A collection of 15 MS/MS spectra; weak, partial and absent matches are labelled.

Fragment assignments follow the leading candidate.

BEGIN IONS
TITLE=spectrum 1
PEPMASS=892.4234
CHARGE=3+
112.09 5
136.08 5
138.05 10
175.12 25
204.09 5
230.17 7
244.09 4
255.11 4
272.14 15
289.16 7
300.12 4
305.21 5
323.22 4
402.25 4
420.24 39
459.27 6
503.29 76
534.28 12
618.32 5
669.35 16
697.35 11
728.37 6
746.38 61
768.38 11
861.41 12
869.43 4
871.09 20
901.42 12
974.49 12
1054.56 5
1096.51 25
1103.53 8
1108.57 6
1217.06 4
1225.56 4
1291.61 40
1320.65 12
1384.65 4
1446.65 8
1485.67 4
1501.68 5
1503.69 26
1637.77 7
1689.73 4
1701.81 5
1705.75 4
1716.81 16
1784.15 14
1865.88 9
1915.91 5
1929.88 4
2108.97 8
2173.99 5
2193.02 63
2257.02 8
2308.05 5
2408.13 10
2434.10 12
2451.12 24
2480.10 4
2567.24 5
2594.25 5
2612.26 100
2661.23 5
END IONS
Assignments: 175.12: y1; 289.16: y2; 402.25: y3; 503.29: y4; 618.32: y5; 746.38: y6; 861.41: y7; 974.49: y8; 1103.53: y9; 1291.61: y11; 1503.69: y13; 420.24: b1; 534.28: b2; 697.35: b3; 768.38: b4; 869.43: b5; 1384.65: b9; 1929.88: b14; 272.14: y2-NH3; 728.37: y6-H2O; 1485.67: y13-H2O; 1108.57: b7-CH4SO; 1320.65: b9-CH4SO; 1637.77: b12-CH4SO; 1865.88: b14-CH4SO; 2108.97: b16-CH4SO; 669.35: a3; 871.09: precursor-CH4SO 3+; 244.09: internal DQ; 300.12: internal PDS; 112.09: R-NH3 immonium; 136.08: Y immonium; 305.21: tag ion
Candidate: [+304.2071]-N[+0.9840]NYATM[+15.9949]RPDSTEIDQDTINR
P(correct): 98%
Error: +0.7 ppm; Bond coverage: 16 of 19

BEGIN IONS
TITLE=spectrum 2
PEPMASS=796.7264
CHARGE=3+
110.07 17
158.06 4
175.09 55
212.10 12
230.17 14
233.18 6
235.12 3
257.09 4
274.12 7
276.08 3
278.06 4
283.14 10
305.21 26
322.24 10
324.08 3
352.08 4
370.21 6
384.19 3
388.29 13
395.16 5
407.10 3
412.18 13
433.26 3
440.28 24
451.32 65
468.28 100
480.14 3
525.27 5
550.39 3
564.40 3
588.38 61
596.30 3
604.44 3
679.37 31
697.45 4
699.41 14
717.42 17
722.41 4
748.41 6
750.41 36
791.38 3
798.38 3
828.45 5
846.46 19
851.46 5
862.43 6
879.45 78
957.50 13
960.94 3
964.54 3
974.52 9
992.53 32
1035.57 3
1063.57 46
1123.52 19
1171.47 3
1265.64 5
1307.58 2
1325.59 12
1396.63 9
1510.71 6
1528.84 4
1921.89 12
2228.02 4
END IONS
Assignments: 451.32: y1; 588.38: y2; 717.42: y3; 846.46: y4; 974.52: y5; 1123.52: y6; 1325.59: y7; 1396.63: y8; 960.94: y13 2+; 468.28: b1; 679.37: b3; 750.41: b4; 879.45: b5; 992.53: b6; 1063.57: b7; 1265.64: b8; 699.41: y3-H2O; 828.45: y4-H2O; 957.50: y5-NH3; 1307.58: y7-H2O; 862.43: b5-NH3; 440.28: a1; 722.41: a4; 851.46: a5; 964.54: a6; 1035.57: a7; 212.10: internal PN; 274.12: internal AW[+15.9949]; 278.06: internal C[+45.9877]Q; 283.14: internal PNA; 324.08: internal W[+15.9949]C[+45.9877]-CO; 352.08: internal W[+15.9949]C[+45.9877]; 407.10: internal C[+45.9877]QE; 412.18: internal PNAE; 480.14: internal W[+15.9949]C[+45.9877]Q; 525.27: internal PNAEL; 596.30: internal PNAELA; 110.07: H immonium; 305.21: tag ion
Candidate: [+304.2071]-YPNAELAW[+15.9949]C[+45.9877]QEEHK[+304.2071]
P(correct): 40%

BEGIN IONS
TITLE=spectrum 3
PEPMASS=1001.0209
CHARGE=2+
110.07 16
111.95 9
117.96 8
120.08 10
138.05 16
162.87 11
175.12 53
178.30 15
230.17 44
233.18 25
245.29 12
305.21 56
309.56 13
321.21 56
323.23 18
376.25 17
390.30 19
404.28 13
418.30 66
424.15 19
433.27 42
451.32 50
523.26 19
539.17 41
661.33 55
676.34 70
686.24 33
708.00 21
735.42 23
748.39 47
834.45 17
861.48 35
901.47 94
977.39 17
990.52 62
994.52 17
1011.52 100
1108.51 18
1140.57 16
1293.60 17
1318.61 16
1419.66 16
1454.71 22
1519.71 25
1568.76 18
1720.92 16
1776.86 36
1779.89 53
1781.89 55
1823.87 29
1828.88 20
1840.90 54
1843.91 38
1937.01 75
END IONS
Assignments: 175.12: y1; 523.26: y4; 735.42: y6; 1011.52: y8; 1140.57: y9; 1454.71: y12; 1568.76: y13; 433.27: b1; 748.39: b4; 861.48: b5; 990.52: b6; 120.08: F immonium; 305.21: tag ion
Candidate: [+304.2071]-QNSNIEP[+15.9949]YLVFSNR
P(correct): 75%

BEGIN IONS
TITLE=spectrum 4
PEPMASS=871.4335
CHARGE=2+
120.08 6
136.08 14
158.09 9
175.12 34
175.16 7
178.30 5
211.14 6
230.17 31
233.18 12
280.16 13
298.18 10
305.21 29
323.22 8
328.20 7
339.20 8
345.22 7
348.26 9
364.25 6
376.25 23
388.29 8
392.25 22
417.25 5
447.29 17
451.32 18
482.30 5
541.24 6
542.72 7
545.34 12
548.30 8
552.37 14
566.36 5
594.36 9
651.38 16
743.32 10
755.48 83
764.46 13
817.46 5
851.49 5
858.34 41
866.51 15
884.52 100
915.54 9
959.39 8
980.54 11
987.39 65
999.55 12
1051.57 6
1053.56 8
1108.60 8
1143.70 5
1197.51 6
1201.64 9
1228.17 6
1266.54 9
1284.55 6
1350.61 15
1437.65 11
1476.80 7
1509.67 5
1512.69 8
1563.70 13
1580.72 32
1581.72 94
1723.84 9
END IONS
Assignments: 175.12: y1; 345.22: y3; 545.34: y5; 755.48: y7; 884.52: y8; 999.55: y9; 1350.61: y11; 392.25: b1; 541.24: b2; 743.32: b3; 858.34: b4; 987.39: b5; 1197.51: b7; 1284.55: b8; 158.09: y1-NH3; 328.20: y3-NH3; 866.51: y8-H2O; 1266.54: b8-H2O; 364.25: a1; 959.39: a5; 211.14: internal PL; 280.16: internal PLS-H2O; 298.18: internal PLS; 482.30: internal PLSIA; 305.21: tag ion
Candidate: [+304.2071]-SC[+45.9877]W[+15.9949]DEPLSIAVR
P(correct): 40%

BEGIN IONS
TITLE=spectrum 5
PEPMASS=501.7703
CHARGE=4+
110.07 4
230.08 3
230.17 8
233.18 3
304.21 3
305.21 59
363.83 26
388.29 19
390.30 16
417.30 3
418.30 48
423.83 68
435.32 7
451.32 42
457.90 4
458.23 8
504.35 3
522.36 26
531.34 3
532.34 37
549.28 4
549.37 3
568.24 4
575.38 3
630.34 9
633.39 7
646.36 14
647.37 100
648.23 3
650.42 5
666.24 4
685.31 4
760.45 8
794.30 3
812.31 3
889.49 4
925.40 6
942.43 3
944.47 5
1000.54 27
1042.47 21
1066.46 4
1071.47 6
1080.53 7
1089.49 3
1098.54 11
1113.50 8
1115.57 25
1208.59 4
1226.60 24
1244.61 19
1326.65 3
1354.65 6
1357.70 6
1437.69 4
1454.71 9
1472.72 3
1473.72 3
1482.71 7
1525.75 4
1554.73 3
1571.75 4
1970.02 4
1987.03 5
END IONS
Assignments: 451.32: y1; 522.36: y2; 650.42: y3; 1115.57: y7; 1244.61: y8; 1357.70: y9; 1472.72: y10; 418.30: b1; 532.34: b2; 647.37: b3; 760.45: b4; 889.49: b5; 1042.47: b6; 1113.50: b7; 1226.60: b8; 1354.65: b9; 1482.71: b10; 633.39: y3-NH3; 1098.54: y7-NH3; 549.28: y7-H2O 2+; 1454.71: y10-H2O; 630.34: b3-NH3; 1208.59: b8-H2O; 390.30: a1; 504.35: a2; 1326.65: a9; 230.08: internal ND; 305.21: tag ion; 1473.72: y10 M+1
Candidate: [+304.2071]-LNDLEDALQQAK[+304.2071] with a calcium ion in place of two protons (+37.947 Da) (unlocalised)
P(correct): 90%

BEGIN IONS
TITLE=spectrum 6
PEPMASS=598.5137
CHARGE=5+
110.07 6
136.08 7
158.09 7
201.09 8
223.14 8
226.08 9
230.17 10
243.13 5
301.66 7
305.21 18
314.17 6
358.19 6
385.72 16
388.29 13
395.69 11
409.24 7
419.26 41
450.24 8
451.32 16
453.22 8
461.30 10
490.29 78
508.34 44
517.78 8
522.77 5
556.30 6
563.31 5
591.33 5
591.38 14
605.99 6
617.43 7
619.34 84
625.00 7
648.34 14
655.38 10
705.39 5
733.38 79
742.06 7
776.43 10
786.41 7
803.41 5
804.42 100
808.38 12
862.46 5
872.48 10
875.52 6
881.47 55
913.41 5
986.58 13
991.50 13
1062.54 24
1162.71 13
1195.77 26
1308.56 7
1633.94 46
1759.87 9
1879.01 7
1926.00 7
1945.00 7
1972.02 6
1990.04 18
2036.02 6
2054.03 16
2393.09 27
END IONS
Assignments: 451.32: y1; 508.34: y2; 655.38: y3; 808.38: y4; 453.22: y5 2+; 648.34: y11 3+; 419.26: b1; 490.29: b2; 619.34: b3; 733.38: b4; 804.42: b5; 591.38: y3-CH4SO; 395.69: y4-H2O 2+; 1308.56: y8-H2O; 1879.01: y11-CH4SO; 2054.03: y12-H2O; 786.41: b5-H2O; 705.39: a4; 776.43: a5; 201.09: internal AE; 243.13: internal IE; 314.17: internal AIE; 617.43: internal ALK[+304.2071]; 136.08: Y immonium; 305.21: tag ion
Candidate: [+304.2071]-NAENAIEALK[+304.2071]EYEPEM[+15.9949]GK[+304.2071] plus an aluminium ion in place of three protons (+23.958 Da), site not determined
P(correct): 90%

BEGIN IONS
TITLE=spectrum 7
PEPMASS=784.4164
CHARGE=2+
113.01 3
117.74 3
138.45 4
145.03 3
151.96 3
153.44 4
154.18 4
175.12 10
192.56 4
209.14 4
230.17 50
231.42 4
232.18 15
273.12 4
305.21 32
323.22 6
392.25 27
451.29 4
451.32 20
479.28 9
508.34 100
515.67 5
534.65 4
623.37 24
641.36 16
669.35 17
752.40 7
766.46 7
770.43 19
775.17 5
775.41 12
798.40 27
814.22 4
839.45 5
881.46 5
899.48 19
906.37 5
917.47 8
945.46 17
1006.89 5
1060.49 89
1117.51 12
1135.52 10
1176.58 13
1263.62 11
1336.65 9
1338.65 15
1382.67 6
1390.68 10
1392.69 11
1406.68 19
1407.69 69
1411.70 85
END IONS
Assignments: 451.32: y1; 508.34: y2; 623.37: y3; 770.43: y4; 899.48: y5; 1176.58: y7; 392.25: b1; 479.28: b2; 669.35: b3; 798.40: b4; 945.46: b5; 1060.49: b6; 1117.51: b7; 451.29: a2; 641.36: a3; 917.47: a5; 775.41: precursor-H2O 2+; 305.21: tag ion
Candidate: [+304.2071]-SSW[+3.9949]EFDGK[+304.2071]
P(correct): 90%
Error: +0.5 ppm; Bond coverage: 7 of 7

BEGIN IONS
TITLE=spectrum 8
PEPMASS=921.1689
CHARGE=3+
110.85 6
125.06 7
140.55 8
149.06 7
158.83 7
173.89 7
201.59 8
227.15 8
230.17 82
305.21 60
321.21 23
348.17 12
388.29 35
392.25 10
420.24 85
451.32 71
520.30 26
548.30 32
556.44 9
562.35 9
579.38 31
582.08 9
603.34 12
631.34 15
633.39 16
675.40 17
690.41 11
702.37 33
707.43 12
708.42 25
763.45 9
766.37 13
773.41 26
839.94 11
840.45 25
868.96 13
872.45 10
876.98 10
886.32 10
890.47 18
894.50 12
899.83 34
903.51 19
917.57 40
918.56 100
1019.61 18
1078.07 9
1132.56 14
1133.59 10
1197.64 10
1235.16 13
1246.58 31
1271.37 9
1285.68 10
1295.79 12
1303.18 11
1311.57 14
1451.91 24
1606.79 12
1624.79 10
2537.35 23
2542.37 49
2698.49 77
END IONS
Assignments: 451.32: y1; 579.38: y2; 708.42: y3; 918.56: y5; 1019.61: y6; 1451.91: y7; 420.24: b1; 548.30: b2; 766.37: b4; 562.35: y2-NH3; 690.41: y3-H2O; 903.51: y10-H2O 2+; 631.34: b3-CH4SO; 702.37: b4-CH4SO; 773.41: b5-CH4SO; 1246.58: b9-CH4SO; 392.25: a1; 520.30: a2; 899.83: precursor-CH4SO 3+; 305.21: tag ion
Candidate: [+304.2071]-DQM[+15.9949]AATEQDK[+304.2071]TPLQ[+0.9840]QK[+304.2071]
P(correct): 75%
Other contenders: [+304.2071]-DQM[+15.9949]AATEQ[+0.9840]DK[+304.2071]TPLQQK[+304.2071] [20%]
The peaks do not settle the modification site.

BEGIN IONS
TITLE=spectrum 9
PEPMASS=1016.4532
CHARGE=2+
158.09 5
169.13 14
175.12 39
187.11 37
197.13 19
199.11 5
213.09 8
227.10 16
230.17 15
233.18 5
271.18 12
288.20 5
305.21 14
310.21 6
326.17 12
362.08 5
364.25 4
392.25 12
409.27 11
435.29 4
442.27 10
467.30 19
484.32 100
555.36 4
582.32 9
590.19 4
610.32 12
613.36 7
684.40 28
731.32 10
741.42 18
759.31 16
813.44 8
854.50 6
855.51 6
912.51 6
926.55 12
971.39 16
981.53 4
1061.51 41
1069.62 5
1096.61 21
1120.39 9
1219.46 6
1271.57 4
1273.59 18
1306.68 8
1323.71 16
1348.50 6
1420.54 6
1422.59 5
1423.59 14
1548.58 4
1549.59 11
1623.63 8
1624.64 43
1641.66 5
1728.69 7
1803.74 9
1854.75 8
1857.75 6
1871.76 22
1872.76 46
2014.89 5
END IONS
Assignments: 175.12: y1; 288.20: y2; 484.32: y4; 613.36: y5; 684.40: y6; 813.44: y7; 912.51: y8; 1061.51: y9; 1273.59: y11; 1422.59: y12; 392.25: b1; 610.32: b2; 759.31: b3; 971.39: b5; 1120.39: b6; 1219.46: b7; 1348.50: b8; 1548.58: b10; 158.09: y1-NH3; 271.18: y2-NH3; 467.30: y4-NH3; 1623.63: y13-NH3; 364.25: a1; 582.32: a2; 731.32: a3; 169.13: internal PV-CO; 197.13: internal PV; 199.11: internal EP-CO; 213.09: internal PD; 227.10: internal EP; 310.21: internal PVI; 326.17: internal EPV; 362.08: internal C[+45.9877]PD; 590.19: internal PDC[+45.9877]VE; 305.21: tag ion
Candidate: [+304.2071]-SW[+31.9898]C[+45.9877]PDC[+45.9877]VEAEPVIR
P(correct): 40%

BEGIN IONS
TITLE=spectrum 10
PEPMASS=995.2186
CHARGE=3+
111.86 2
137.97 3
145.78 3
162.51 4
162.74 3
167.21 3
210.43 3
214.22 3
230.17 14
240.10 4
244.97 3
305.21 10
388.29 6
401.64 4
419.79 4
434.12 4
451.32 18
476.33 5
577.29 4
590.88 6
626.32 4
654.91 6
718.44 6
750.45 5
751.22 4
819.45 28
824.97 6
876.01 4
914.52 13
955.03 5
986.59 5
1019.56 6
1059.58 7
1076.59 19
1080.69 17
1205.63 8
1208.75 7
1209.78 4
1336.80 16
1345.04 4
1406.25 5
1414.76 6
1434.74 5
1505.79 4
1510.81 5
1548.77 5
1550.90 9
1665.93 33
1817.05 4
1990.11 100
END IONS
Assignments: 451.32: y1; 819.45: y4; 1019.56: y6; 1076.59: y7; 1205.63: y8; 1548.77: y11; 419.79: b2 2+; 476.33: b3 2+; 1080.69: b4; 1208.75: b5; 1336.80: b6; 718.44: b7 2+; 1550.90: b8; 1665.93: b9; 914.52: y5-H2O; 240.10: internal E[-18.0106]Q; 305.21: tag ion
Candidate: [+304.2071]-TK[+304.2071]LEQQVDDLEGSLE[-18.0106]QEK[+304.2071]
P(correct): 40%
Other contenders: [+304.2071]-TK[+304.2071]LEQQVDDLEGSLEQE[-18.0106]K[+304.2071] [40%]; [+304.2071]-TK[+304.2071]LEQQVDDLEGS[-18.0106]LEQEK[+304.2071] [5%]
The peaks do not settle the modification site.

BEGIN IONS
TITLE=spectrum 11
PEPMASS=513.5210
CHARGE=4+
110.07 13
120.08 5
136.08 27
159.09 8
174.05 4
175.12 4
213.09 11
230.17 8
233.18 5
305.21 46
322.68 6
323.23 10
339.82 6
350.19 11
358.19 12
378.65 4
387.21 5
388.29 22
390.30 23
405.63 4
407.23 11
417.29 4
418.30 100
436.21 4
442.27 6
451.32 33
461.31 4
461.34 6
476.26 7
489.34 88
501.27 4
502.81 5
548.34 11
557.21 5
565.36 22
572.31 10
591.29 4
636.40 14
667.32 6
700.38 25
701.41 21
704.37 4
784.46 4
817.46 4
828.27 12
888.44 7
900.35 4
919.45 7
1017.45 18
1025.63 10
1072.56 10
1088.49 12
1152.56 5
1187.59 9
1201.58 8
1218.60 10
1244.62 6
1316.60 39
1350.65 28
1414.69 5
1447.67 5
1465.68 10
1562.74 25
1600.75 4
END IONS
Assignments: 451.32: y1; 565.36: y2; 636.40: y3; 888.44: y5; 501.27: y6 2+; 1072.56: y7; 1187.59: y8; 1350.65: y9; 1465.68: y10; 1562.74: y11; 418.30: b1; 489.34: b2; 701.41: b4; 1316.60: b9; 1600.75: b12; 548.34: y2-NH3; 436.21: y5-NH3 2+; 667.32: y9-NH3 2+; 1447.67: y10-H2O; 390.30: a1; 461.34: a2; 213.09: internal PD; 136.08: Y immonium; 305.21: tag ion
Candidate: [+304.2071]-LAPDYDALDVANK[+304.2071], carrying a calcium ion in place of two protons (+37.947 Da) at an undetermined site
P(correct): 90%

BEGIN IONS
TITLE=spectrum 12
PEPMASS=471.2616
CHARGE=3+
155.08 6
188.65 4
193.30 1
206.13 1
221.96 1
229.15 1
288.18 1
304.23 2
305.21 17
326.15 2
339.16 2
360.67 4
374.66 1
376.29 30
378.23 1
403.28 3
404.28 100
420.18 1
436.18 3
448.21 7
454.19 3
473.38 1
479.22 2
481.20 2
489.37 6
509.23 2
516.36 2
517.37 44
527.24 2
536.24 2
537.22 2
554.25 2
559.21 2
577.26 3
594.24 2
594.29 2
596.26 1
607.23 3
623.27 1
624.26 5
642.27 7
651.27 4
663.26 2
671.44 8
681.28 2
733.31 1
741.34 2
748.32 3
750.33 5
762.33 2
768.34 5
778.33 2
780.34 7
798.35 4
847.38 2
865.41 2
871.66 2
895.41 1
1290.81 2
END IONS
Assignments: 642.27: y6; 741.34: y7; 798.35: y8; 895.41: y9; 404.28: b1; 517.37: b2; 671.44: b4; 624.26: y6-H2O; 780.34: y8-H2O; 376.29: a1; 489.37: a2; 155.08: internal PG; 577.26: internal PGVD[+23.9581]AL; 305.21: tag ion
Candidate: [+304.2071]-VLPGVDALSNV, carrying an aluminium ion in place of three protons (+23.958 Da) at an undetermined site
P(correct): 90%

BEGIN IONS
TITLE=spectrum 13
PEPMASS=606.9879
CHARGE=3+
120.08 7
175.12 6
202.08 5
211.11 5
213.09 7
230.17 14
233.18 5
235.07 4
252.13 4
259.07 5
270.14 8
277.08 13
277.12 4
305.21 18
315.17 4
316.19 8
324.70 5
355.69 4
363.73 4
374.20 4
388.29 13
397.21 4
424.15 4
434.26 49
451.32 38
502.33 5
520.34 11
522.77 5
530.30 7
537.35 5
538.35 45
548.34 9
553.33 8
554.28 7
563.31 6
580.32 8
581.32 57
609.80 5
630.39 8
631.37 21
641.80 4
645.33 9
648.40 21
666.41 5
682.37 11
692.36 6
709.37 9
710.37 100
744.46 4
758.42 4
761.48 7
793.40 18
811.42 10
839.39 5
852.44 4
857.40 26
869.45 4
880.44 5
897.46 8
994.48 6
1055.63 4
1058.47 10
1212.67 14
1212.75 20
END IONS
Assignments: nothing assigned
Candidate: no confident match

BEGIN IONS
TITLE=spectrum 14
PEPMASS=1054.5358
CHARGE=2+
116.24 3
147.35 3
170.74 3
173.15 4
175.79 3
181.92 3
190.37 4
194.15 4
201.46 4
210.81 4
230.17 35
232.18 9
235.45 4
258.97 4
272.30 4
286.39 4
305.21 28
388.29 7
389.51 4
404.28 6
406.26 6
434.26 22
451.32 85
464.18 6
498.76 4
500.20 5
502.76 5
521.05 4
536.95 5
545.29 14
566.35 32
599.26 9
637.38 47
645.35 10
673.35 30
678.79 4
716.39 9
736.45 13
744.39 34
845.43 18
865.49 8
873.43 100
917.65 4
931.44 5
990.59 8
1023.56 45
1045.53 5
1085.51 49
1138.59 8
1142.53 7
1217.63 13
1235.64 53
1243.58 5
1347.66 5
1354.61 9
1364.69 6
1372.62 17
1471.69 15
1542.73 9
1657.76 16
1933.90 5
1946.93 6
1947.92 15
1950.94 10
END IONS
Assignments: 451.32: y1; 566.35: y2; 637.38: y3; 736.45: y4; 865.49: y5; 1023.56: y7; 1138.59: y8; 1235.64: y9; 1364.69: y10; 434.26: b1; 545.29: b2; 673.35: b3; 744.39: b4; 873.43: b5; 1085.51: b7; 1142.53: b8; 1243.58: b9; 1372.62: b10; 1471.69: b11; 1542.73: b12; 1657.76: b13; 1217.63: y9-H2O; 1347.66: y10-NH3; 1354.61: b10-H2O; 406.26: a1; 645.35: a3; 716.39: a4; 845.43: a5; 1045.53: precursor-H2O 2+; 500.20: internal PDGTE; 599.26: internal PDGTEV; 305.21: tag ion
Candidate: [+304.2071]-EE[-18.0106]QAEPDGTEVADK[+304.2071]
P(correct): 90%
Error: +0.2 ppm; Bond coverage: 13 of 13

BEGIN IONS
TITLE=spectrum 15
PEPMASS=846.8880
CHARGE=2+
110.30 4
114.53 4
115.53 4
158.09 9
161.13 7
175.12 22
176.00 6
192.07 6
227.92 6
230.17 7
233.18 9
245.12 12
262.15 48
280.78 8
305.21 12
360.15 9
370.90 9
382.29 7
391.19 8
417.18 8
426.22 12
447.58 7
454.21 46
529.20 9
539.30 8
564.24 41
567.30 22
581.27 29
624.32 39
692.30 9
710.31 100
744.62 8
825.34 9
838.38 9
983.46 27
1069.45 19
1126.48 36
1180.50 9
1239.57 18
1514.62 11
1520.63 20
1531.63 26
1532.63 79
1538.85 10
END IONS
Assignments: 175.12: y1; 262.15: y2; 391.19: y3; 581.27: y4; 710.31: y5; 825.34: y6; 1069.45: y8; 1126.48: y9; 1239.57: y10; 454.21: b1; 567.30: b2; 624.32: b3; 983.46: b6; 158.09: y1-NH3; 245.12: y2-NH3; 564.24: y4-NH3; 692.30: y5-H2O; 426.22: a1; 539.30: a2; 838.38: precursor-NH3 2+; 360.15: internal PFD; 417.18: internal GPFD; 305.21: tag ion
Candidate: [+304.2071]-C[+45.9877]LGPFDEW[+3.9949]ESR
P(correct): 40%

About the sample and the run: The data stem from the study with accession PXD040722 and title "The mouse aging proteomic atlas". Taxon: Mus musculus. Protease: trypsin. Acquisition instrument: Orbitrap Fusion Lumos.